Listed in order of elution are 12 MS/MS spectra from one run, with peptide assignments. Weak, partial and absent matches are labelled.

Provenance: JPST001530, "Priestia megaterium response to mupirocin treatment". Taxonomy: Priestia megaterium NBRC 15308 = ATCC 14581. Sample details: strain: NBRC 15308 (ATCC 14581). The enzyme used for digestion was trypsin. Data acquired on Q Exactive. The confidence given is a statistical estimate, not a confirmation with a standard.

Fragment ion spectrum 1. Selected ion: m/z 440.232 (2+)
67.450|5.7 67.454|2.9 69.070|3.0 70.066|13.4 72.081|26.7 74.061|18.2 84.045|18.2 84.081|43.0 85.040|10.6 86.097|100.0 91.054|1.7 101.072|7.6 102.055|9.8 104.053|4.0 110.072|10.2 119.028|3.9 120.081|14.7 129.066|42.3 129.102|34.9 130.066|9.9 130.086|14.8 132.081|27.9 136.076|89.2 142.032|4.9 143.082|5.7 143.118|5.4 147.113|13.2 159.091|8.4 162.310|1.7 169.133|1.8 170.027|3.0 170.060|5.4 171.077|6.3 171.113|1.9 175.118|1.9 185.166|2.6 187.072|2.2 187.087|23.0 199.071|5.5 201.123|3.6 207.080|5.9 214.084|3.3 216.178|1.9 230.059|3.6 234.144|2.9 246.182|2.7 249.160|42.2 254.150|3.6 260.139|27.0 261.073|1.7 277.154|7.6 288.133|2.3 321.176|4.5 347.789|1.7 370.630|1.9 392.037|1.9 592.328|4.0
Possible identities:
#1 TWGTISSK (confidence 95%)
Mods: none; Calculated monoisotopic mass: 878.4498 Da; Species: Priestia megaterium; Measured neutral mass: 878.449 Da
Assignments: {"86.097": "L/I immonium", "84.081": "K-NH3 immonium", "129.102": "y1-H2O", "260.139": "a2", "74.061": "a1", "130.086": "y1-NH3", "147.113": "y1", "159.091": "W immonium", "321.176": "y3", "592.328": "y6", "234.144": "y2", "288.133": "b2"}

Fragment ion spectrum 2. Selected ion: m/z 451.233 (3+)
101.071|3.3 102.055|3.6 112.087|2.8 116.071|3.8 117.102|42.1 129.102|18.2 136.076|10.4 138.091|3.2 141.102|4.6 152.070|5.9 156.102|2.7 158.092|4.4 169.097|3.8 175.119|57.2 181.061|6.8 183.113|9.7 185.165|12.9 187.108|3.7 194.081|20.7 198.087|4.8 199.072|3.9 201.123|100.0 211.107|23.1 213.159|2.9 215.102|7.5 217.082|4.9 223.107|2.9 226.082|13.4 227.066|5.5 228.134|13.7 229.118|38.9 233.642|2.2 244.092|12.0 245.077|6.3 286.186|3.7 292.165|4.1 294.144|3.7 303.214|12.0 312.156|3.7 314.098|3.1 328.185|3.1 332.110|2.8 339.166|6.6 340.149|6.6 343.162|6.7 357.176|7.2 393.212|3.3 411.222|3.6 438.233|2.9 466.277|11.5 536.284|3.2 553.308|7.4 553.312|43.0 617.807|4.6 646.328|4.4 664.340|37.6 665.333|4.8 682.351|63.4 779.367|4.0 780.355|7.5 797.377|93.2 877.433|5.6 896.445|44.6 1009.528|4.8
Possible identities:
#1 VQDLVDESYKR (confidence 99%)
Mods: none; Calculated monoisotopic mass: 1350.6779 Da; Species: Priestia megaterium; Measured neutral mass: 1350.677 Da
Assignments: {"201.123": "int DL-CO", "797.377": "y6", "682.351": "y5", "175.119": "y1", "896.445": "y7", "229.118": "int DL", "664.340": "y5-H2O", "211.107": "b2-NH3", "228.134": "b2", "185.165": "int LV-CO", "244.092": "int QD", "303.214": "y2", "466.277": "y3", "136.076": "Y immonium", "215.102": "int VD", "780.355": "y6-NH3", "553.308": "y4", "357.176": "int QDL", "343.162": "b3", "245.077": "int DE", "227.066": "int DE-H2O", "217.082": "int ES", "1009.528": "y8", "617.807": "y10-H2O^2", "158.092": "y1-NH3", "292.165": "int YK", "779.367": "y6-H2O", "199.072": "int ES-H2O", "286.186": "y2-NH3", "187.108": "int VD-CO", "102.055": "E immonium", "101.071": "Q immonium", "536.284": "y4-NH3", "314.098": "int DES-H2O", "328.185": "int DLV", "438.233": "b4-H2O", "213.159": "int LV", "332.110": "int DES", "112.087": "R-NH3 immonium", "233.642": "y3^2"}

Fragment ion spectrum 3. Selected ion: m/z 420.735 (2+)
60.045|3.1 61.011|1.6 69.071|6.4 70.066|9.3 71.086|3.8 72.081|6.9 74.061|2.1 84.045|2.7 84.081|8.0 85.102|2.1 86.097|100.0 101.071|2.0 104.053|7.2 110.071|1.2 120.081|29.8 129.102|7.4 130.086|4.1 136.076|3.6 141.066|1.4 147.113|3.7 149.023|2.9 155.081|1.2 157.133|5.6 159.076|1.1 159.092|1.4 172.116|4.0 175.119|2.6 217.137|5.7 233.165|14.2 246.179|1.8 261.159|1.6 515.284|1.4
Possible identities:
#1 IFFSAQK (confidence 55%)
#2 something else (confidence 45%)
Measured neutral mass: 839.455 Da
Assignments: {"86.097": "L/I immonium", "120.081": "F immonium", "233.165": "a2", "84.081": "K-NH3 immonium", "129.102": "y1-H2O", "130.086": "y1-NH3", "147.113": "y1", "60.045": "S immonium", "84.045": "Q-NH3 immonium", "101.071": "Q immonium", "261.159": "b2", "141.066": "int SA-H2O", "159.076": "int SA"}

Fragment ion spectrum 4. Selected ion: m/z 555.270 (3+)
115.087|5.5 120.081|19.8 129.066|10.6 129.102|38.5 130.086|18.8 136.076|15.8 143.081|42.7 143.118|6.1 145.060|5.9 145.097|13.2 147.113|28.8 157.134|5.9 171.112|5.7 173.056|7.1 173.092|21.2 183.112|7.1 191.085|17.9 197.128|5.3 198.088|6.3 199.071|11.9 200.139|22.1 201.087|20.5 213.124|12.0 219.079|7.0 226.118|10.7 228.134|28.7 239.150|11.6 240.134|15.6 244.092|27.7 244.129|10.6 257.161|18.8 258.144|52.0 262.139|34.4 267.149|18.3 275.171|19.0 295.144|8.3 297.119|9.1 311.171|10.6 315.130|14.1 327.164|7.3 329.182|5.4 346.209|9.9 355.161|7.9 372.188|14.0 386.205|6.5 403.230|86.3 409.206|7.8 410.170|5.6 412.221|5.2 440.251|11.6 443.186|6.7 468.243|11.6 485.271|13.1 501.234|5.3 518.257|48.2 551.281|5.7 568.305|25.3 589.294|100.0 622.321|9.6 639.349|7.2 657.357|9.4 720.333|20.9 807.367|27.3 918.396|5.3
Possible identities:
#1 SGLNITAAESMADGAQK (confidence 99%)
Mods: none; Calculated monoisotopic mass: 1662.7883 Da; Species: Priestia megaterium; Measured neutral mass: 1662.788 Da
Assignments: {"589.294": "y6", "403.230": "y4", "258.144": "b3", "518.257": "y5", "143.081": "int AA", "129.102": "y1-H2O", "147.113": "y1", "228.134": "int LN", "244.092": "int ADG", "807.367": "y8", "568.305": "b6-H2O", "200.139": "int LN-CO", "173.092": "int TA", "720.333": "y7", "201.087": "int AE", "275.171": "y2", "130.086": "y1-NH3", "257.161": "y2-H2O", "191.085": "int SM-CO", "240.134": "b3-H2O", "315.130": "int ADGA", "372.188": "b4", "145.097": "int TA-CO", "485.271": "b5", "468.243": "b5-NH3", "226.118": "int TAA-H2O", "244.129": "int TAA", "129.066": "int GA", "346.209": "y3", "657.357": "b7", "355.161": "b4-NH3", "639.349": "b7-H2O", "173.056": "int DG", "219.079": "int SM", "386.205": "y4-NH3", "143.118": "int GL-CO", "145.060": "b2", "171.112": "int GL", "115.087": "int AA-CO", "329.182": "y3-NH3", "918.396": "y9-H2O", "501.234": "y5-NH3"}

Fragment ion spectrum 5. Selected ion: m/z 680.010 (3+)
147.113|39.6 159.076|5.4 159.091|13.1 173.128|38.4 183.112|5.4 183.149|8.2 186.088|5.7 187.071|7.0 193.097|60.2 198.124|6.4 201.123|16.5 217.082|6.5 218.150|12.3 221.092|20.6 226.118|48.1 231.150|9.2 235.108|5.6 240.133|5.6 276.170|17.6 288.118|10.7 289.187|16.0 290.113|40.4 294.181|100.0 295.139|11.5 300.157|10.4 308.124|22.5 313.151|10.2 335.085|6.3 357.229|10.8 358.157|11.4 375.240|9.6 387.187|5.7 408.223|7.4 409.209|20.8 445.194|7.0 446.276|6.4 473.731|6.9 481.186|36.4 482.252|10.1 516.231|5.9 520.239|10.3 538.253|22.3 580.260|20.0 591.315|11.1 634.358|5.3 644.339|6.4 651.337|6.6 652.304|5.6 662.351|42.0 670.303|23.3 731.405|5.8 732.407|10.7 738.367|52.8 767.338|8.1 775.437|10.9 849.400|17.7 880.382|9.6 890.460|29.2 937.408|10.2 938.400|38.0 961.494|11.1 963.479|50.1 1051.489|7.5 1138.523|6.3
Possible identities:
#1 KFVTDALDANPQSIEDFK (confidence 99%)
Mods: none; Calculated monoisotopic mass: 2037.0055 Da; Species: Priestia megaterium; Measured neutral mass: 2037.008 Da
Assignments: {"294.181": "y2", "738.367": "y6", "963.479": "y8", "226.118": "int PQ", "662.351": "b6", "147.113": "y1", "173.128": "int VT-CO", "890.460": "b8", "670.303": "int PQSIED", "538.253": "y4", "409.209": "y3", "849.400": "y7-NH3", "276.170": "b2", "201.123": "int VT", "295.139": "int PQS-H2O", "591.315": "b5", "961.494": "b9", "775.437": "b7", "357.229": "b3-H2O", "288.118": "int TDA", "300.157": "int DAL", "520.239": "y4-H2O", "313.151": "int PQS", "375.240": "b3", "445.194": "int SIED", "187.071": "int DA", "473.731": "y8-NH3^2", "651.337": "y5", "217.082": "int TD", "644.339": "b6-H2O", "198.124": "int PQ-CO", "387.187": "int VTDA", "186.088": "int AN", "159.076": "int DA-CO", "183.112": "int VT-H2O", "634.358": "a6"}

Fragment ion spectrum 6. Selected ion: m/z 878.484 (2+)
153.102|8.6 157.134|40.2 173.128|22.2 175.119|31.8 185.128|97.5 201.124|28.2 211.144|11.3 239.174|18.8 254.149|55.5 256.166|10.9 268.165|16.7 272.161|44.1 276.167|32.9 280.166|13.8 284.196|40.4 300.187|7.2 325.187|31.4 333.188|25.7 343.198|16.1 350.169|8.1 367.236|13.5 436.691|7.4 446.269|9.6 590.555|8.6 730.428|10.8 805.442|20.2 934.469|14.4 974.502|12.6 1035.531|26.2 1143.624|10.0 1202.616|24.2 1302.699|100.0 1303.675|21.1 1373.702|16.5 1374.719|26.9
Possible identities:
#1 ALVVTADLNENVALSAR (confidence 90%)
Mods: none; Calculated monoisotopic mass: 1754.9527 Da; Species: Priestia megaterium; Measured neutral mass: 1754.953 Da
Assignments: {"185.128": "b2", "254.149": "int VTA-H2O", "272.161": "int VTA", "284.196": "b3", "157.134": "a2", "175.119": "y1", "333.188": "y3", "1373.702": "y13", "343.198": "int ALSA", "446.269": "y4"}

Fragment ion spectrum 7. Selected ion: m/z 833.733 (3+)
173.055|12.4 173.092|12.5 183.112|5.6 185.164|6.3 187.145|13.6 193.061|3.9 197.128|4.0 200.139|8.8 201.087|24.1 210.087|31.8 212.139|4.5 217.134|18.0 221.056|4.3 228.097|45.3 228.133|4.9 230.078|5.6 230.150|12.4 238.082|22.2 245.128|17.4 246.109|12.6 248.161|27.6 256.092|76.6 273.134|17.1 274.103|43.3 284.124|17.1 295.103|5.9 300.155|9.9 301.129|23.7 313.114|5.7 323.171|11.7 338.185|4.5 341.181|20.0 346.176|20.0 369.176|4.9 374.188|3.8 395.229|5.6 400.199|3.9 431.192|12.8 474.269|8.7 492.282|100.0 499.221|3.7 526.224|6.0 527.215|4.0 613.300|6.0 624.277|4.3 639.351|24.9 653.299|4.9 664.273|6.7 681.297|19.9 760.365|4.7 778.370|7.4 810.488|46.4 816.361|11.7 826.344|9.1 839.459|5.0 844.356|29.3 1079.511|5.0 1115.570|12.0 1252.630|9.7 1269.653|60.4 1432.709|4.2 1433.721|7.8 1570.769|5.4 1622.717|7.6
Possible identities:
#1 DGTIGGDNTVHYPGEFSLFPFTK (confidence 90%)
Mods: none; Calculated monoisotopic mass: 2498.1754 Da; Species: Priestia megaterium; Measured neutral mass: 2498.177 Da
Assignments: {"492.282": "y4", "256.092": "b3-H2O", "1269.653": "y11", "274.103": "b3", "248.161": "y2", "639.351": "y5", "301.129": "int HY", "346.176": "int PFT", "217.134": "int FP-CO", "245.128": "int FP", "284.124": "int PGE", "273.134": "int HY-CO", "431.192": "int PGEF", "246.109": "a3", "230.150": "y2-H2O", "173.055": "b2", "1115.570": "y9", "1252.630": "y11-NH3", "474.269": "y4-H2O", "230.078": "int DN", "395.229": "y3", "839.459": "y7", "369.176": "b4-H2O", "228.133": "int IGG", "338.185": "int TVH", "1432.709": "y12", "400.199": "int VHY"}

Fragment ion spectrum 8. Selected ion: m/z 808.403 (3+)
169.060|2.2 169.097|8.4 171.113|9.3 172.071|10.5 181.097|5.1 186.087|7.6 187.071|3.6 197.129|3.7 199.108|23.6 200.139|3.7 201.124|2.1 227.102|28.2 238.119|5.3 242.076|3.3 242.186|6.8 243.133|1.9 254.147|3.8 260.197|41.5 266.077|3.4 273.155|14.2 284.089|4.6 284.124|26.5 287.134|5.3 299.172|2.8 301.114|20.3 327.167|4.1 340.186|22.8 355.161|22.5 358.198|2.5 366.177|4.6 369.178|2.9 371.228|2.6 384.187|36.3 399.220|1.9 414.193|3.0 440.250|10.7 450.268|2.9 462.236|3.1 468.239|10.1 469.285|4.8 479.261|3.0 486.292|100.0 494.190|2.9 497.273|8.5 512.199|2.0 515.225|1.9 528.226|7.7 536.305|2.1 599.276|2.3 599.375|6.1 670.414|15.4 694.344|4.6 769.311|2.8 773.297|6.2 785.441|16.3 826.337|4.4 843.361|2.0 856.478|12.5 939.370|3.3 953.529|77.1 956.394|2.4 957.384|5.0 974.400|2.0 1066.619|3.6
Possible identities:
#1 NGELDWAGMPTGQLPADALPELK (confidence 99%)
Mods: none; Calculated monoisotopic mass: 2422.1839 Da; Species: Priestia megaterium; Measured neutral mass: 2422.187 Da
Assignments: {"486.292": "y4", "953.529": "y9", "260.197": "y2", "384.187": "int PTGQ", "227.102": "int PE", "284.124": "int PAD", "199.108": "int PT", "340.186": "int LPE", "355.161": "int PADA", "301.114": "b3", "785.441": "y7", "670.414": "y6", "856.478": "y8", "172.071": "b2", "171.113": "int PT-CO", "497.273": "int PTGQL", "169.097": "int PA", "186.087": "int GQ", "242.186": "y2-H2O", "599.375": "y5", "287.134": "int TGQ", "181.097": "int PT-H2O", "957.384": "b9-NH3", "284.089": "b3-NH3", "826.337": "b8-NH3", "1066.619": "y10", "187.071": "int GE", "414.193": "b4", "299.172": "int GQL", "769.311": "b7-NH3", "371.228": "y3-H2O", "956.394": "b9-H2O", "169.060": "int GE-H2O", "512.199": "b5-NH3", "974.400": "b9", "843.361": "b8", "243.133": "int EL"}

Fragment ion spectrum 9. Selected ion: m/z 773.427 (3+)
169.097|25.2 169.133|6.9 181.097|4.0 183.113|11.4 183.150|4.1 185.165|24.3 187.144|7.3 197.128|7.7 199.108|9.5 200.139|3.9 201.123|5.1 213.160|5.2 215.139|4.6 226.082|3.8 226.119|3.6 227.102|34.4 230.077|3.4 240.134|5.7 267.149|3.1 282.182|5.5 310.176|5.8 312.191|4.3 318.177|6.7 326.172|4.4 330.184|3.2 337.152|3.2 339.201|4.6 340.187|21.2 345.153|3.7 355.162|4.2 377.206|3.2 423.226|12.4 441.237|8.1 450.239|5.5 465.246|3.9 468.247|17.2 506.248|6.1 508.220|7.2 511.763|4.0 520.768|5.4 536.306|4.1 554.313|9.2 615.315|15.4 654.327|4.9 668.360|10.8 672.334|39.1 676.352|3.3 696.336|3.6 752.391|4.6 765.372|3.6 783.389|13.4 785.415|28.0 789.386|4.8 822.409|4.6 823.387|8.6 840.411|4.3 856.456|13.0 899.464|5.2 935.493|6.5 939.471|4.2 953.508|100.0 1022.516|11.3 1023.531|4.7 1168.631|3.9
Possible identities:
#1 VIPEITLNDGVTLPAIGFGTYK (confidence 90%)
Mods: none; Calculated monoisotopic mass: 2317.2569 Da; Species: Priestia megaterium; Measured neutral mass: 2317.259 Da
Assignments: {"953.508": "y9", "672.334": "y6", "227.102": "int PE", "785.415": "y7", "169.097": "int PA", "185.165": "a2", "340.187": "int IPE", "468.247": "y4", "615.315": "y5", "856.456": "y8", "183.113": "int VT-H2O", "668.360": "int PEITLN", "199.108": "int PE-CO", "441.237": "int PEIT", "197.128": "int IT-H2O", "187.144": "int IT-CO", "935.493": "y9-H2O", "310.176": "y2", "450.239": "y4-H2O", "282.182": "int LPA", "213.160": "b2", "201.123": "int VT", "654.327": "y6-H2O", "215.139": "int IT", "339.201": "int PAIG", "312.191": "int TLP", "230.077": "int ND"}

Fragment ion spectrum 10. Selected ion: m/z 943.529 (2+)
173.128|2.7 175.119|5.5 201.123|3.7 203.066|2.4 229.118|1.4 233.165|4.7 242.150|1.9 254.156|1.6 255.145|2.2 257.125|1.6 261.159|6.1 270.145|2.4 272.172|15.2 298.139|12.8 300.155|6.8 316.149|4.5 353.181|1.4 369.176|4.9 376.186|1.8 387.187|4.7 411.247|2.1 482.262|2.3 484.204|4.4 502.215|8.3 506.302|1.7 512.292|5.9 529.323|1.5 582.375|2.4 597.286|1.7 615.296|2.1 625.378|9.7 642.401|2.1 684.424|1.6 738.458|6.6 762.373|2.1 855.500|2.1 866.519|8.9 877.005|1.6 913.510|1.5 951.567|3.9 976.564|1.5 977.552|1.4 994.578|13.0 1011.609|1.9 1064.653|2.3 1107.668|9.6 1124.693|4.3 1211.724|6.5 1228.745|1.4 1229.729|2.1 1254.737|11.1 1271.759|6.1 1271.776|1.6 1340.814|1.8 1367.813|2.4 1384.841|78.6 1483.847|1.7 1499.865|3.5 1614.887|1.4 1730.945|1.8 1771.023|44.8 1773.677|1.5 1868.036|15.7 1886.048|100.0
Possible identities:
#1 DSIADIFLQQILTRPR (confidence 99%)
Mods: none; Calculated monoisotopic mass: 1885.0421 Da; Species: Priestia megaterium; Measured neutral mass: 1885.043 Da
Assignments: {"1886.048": "precursor", "1384.841": "y11", "1771.023": "y15", "272.172": "y2", "994.578": "y8-NH3", "298.139": "b3-H2O", "1254.737": "y10-NH3", "625.378": "y5-NH3", "1107.668": "y9-NH3", "866.519": "y7-NH3", "502.215": "b5", "300.155": "int IAD", "738.458": "y6-NH3", "261.159": "int IF", "1271.759": "y10", "512.292": "y4-NH3", "175.119": "y1", "369.176": "b4-H2O", "387.187": "b4", "233.165": "int IF-CO", "316.149": "b3", "484.204": "b5-H2O", "1124.693": "y9", "201.123": "int SI", "1499.865": "y12", "173.128": "int SI-CO", "1367.813": "y11-NH3", "203.066": "b2", "255.145": "y2-NH3", "615.296": "b6", "642.401": "y5", "411.247": "y3-NH3", "762.373": "b7", "242.150": "int LQ", "1011.609": "y8", "376.186": "int DIF", "506.302": "y8^2", "597.286": "b6-H2O", "877.005": "y15-H2O^2", "257.125": "int QQ", "529.323": "y4", "229.118": "int DI", "1614.887": "b14"}

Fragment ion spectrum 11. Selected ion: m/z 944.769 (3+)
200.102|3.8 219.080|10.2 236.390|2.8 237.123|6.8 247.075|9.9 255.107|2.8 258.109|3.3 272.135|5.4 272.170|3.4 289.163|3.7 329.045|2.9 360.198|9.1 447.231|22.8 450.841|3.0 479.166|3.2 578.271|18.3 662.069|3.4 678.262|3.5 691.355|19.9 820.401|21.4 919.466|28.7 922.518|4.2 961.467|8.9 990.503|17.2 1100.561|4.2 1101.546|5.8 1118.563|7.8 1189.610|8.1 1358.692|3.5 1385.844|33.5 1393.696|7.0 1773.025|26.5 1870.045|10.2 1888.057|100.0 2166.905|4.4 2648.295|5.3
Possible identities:
#1 DMAQSYGANITSAEGFAQAVELMSANR (confidence 90%)
Mods: none; Calculated monoisotopic mass: 2831.2854 Da; Species: Priestia megaterium; Measured neutral mass: 2831.285 Da
Assignments: {"919.466": "y8", "447.231": "y4", "820.401": "y7", "691.355": "y6", "578.271": "y5", "990.503": "y9", "219.080": "a2", "247.075": "b2", "360.198": "y3", "1189.610": "y11", "1118.563": "y10", "1393.696": "y13", "1101.546": "y10-NH3", "272.135": "y2-NH3", "1100.561": "y10-H2O", "200.102": "int AQ", "289.163": "y2", "678.262": "b6-H2O", "258.109": "int AEG"}

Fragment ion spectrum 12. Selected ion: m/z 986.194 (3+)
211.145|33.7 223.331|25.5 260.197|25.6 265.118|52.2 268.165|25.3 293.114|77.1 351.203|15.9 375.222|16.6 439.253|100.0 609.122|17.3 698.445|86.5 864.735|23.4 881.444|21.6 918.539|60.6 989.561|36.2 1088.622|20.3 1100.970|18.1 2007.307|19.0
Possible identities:
#1 EYIPAVQAGLEDALQNGVVAGYPLIDIK (confidence 90%)
Mods: none; Calculated monoisotopic mass: 2955.5593 Da; Species: Priestia megaterium; Measured neutral mass: 2955.560 Da
Assignments: {"439.253": "int PLID", "698.445": "y6", "293.114": "b2", "918.539": "y8", "265.118": "a2", "989.561": "y9", "211.145": "int IP", "260.197": "y2", "268.165": "int PAV", "1088.622": "y10", "375.222": "y3"}